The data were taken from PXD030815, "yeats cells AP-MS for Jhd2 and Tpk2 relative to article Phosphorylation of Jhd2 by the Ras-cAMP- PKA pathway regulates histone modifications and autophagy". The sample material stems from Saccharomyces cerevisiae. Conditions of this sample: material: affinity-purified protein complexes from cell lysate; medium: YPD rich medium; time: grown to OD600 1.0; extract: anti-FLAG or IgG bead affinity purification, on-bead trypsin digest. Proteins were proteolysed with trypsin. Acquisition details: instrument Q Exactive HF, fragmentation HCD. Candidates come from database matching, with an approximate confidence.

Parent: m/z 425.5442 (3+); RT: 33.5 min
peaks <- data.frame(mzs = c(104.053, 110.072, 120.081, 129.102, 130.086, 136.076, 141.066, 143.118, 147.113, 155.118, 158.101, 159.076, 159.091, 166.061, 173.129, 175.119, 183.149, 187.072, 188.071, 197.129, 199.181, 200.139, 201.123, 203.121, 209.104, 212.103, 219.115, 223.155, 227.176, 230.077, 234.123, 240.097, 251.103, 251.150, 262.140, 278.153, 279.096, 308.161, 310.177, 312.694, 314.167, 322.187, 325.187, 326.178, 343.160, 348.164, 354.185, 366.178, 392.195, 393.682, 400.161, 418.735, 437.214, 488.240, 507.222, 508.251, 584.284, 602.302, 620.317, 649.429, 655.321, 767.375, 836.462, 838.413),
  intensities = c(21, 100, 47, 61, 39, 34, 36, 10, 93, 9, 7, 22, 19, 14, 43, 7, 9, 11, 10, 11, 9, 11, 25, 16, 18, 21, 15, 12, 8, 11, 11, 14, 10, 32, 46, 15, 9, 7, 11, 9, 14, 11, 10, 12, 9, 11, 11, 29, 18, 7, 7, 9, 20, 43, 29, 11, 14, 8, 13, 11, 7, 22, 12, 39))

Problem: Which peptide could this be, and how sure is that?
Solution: {"ADLHAFLDNMK": "almost certain"}

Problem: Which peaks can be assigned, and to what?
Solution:
104.053  imm(M)
110.072  imm(H)
120.081  imm(F)
129.102  y1-H2O
130.086  y1-NH3
147.113  y1
159.076  a2
187.072  b2
209.104  int HA
223.155  int LH-CO
230.077  int DN
251.150  int LH
278.153  y2
322.187  int LHA
343.160  int LDN
366.178  int DLH
392.195  y3
437.214  b4
488.240  y8²⁺
507.222  y4
508.251  b5
655.321  b6
767.375  y6
838.413  y7